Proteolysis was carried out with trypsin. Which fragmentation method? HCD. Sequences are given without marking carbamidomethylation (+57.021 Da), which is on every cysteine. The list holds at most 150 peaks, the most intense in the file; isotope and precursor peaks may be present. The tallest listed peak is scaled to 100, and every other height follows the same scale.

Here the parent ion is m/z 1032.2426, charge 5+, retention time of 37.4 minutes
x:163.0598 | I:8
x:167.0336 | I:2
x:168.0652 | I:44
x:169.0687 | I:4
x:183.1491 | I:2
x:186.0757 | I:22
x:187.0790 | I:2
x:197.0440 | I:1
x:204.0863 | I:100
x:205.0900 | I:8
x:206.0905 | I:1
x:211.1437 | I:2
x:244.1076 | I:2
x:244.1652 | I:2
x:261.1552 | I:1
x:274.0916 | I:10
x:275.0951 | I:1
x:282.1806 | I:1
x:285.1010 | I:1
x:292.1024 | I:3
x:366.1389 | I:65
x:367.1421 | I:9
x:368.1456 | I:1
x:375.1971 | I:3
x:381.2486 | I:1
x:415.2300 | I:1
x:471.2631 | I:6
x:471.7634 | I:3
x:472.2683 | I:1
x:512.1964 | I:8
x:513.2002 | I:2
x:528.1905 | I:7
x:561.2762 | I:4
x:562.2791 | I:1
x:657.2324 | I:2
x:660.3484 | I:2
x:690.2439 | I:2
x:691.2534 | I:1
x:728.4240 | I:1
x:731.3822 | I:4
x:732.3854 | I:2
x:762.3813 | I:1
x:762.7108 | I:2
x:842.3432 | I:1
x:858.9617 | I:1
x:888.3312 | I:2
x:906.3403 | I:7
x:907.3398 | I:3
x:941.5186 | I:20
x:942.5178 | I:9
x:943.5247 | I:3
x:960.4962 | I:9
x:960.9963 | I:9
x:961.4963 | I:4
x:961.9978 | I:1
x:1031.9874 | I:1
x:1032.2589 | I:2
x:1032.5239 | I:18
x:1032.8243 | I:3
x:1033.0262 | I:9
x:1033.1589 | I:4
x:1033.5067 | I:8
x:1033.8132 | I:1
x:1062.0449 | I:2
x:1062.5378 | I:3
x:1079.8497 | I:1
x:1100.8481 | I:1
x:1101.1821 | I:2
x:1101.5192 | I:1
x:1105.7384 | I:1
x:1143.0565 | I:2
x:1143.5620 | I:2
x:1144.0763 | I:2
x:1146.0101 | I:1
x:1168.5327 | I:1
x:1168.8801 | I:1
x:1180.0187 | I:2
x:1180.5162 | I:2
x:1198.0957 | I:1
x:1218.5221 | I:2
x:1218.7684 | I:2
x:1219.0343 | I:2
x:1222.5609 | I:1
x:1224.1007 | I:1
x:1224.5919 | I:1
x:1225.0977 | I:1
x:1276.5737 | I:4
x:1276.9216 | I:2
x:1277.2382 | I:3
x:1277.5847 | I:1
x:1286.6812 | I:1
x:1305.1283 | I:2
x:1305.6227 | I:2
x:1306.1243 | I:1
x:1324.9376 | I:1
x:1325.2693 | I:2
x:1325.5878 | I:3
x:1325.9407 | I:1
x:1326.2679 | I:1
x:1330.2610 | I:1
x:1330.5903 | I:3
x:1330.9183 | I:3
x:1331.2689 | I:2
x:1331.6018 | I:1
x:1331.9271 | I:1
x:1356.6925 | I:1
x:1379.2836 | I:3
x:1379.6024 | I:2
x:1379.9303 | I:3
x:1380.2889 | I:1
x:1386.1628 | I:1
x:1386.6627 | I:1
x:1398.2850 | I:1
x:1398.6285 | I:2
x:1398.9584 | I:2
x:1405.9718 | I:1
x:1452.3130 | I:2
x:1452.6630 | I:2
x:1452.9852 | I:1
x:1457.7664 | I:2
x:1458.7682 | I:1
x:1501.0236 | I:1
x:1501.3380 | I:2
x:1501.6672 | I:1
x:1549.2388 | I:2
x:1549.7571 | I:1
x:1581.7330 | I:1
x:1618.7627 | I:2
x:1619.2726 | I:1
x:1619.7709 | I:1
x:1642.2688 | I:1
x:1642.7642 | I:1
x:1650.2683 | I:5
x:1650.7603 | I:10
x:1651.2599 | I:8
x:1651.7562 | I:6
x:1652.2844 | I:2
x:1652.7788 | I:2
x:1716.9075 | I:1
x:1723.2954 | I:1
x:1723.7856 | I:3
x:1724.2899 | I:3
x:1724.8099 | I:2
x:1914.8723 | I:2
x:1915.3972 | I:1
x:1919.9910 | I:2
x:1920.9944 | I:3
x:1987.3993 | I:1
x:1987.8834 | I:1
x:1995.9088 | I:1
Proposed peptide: M[Oxidation]HYDQSQPPYYN[Glycan:HexNAc4Hex5Fuc1NeuAc1]VTAMNVPIAVWNGGK with an M+1 precursor (confidence 90%)
Modifications: oxidation on M1 and an N-glycan of composition HexNAc4Hex5Fuc1NeuAc1 on N12; Share of listed intensity explained: 65%; Bond coverage: 9 of 26; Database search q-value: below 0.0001; Neutral mass: 5156.177 Da (M+1 peak); Order taken from the database: M1-H2, Y3-Q7, P8-V13, T14-V18, P19-I20, G25-K27
Annotated peaks:
168.0652 ox HexNAc-2H2O
169.0687 ox HexNAc-2H2O M+1
183.1491 internal PI-CO
186.0757 ox HexNAc-H2O
187.0790 ox HexNAc-H2O M+1
204.0863 ox HexNAc
205.0900 ox HexNAc M+1
211.1437 internal PI
261.1552 y3
274.0916 ox NeuAc-H2O
275.0951 ox NeuAc-H2O M+1
282.1806 internal PIA
285.1010 b2
292.1024 ox NeuAc
366.1389 ox HexHexNAc
367.1421 ox HexHexNAc M+1
368.1456 ox HexHexNAc M+2
375.1971 y4
381.2486 internal VPIA
471.2631 y9²⁺
471.7634 y9²⁺ M+1
472.2683 y9²⁺ M+2
512.1964 ox HexHexNAcFuc
513.2002 ox HexHexNAcFuc M+1
528.1905 ox Hex2HexNAc
561.2762 y5
562.2791 y5 M+1
657.2324 ox HexHexNAcNeuAc
660.3484 y6
731.3822 y7
732.3854 y7 M+1
842.3432 b7-CH4SO
888.3312 b7-H2O
906.3403 b7
907.3398 b7 M+1
941.5186 y9
942.5178 y9 M+1
943.5247 y9 M+2
1330.2610 Y5³⁺
1330.5903 Y5³⁺ M+1
1330.9183 Y5³⁺ M+2
1457.7664 y14
1458.7682 y14 M+1
1650.2683 Y1²⁺
1650.7603 Y1²⁺ M+1
1651.2599 Y1²⁺ M+2
1651.7562 Y1²⁺ M+3
1723.2954 Y1+Fuc²⁺
1723.7856 Y1+Fuc²⁺ M+1
1724.2899 Y1+Fuc²⁺ M+2